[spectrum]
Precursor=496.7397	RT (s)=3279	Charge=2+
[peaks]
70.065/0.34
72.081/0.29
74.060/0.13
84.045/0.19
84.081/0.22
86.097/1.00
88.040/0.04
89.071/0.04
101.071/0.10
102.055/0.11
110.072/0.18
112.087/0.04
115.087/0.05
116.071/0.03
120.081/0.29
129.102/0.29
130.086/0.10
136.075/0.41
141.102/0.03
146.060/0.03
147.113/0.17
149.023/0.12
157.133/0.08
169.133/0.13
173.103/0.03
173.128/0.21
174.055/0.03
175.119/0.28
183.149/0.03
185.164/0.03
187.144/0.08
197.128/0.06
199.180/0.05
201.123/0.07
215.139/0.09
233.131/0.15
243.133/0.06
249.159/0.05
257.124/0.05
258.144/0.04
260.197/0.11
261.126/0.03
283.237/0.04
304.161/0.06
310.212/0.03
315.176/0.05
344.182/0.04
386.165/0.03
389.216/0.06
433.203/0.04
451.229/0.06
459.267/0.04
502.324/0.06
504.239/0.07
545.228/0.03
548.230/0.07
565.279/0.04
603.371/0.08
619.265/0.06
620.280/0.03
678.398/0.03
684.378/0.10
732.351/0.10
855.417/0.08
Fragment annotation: 70.065 [Imm-P], 84.045 [Imm-Q-NH3], 84.081 [Imm-K-NH3], 86.097 [Imm-L/I], 88.040 [Imm-D], 101.071 [Imm-Q], 129.102 [y1-H2O+], 130.086 [y1-NH3+], 136.075 [Imm-Y], 147.113 [y1+], 233.131 [a2+], 258.144 [y2-NH3+], 261.126 [b2+], 389.216 [y3+], 504.239 [y4+], 619.265 [y5+], 732.351 [y6+]
Best hit: YPLDDNQK
Confidence in the match: 0.75
Could also be: something unlisted, 0.25

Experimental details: In terms of species, the sample is from Schistosoma mansoni. Experimental condition: material: male posterior third (back end); time: adult, 45 days after mouse infection; sex: male. Peptides were generated by digestion with trypsin.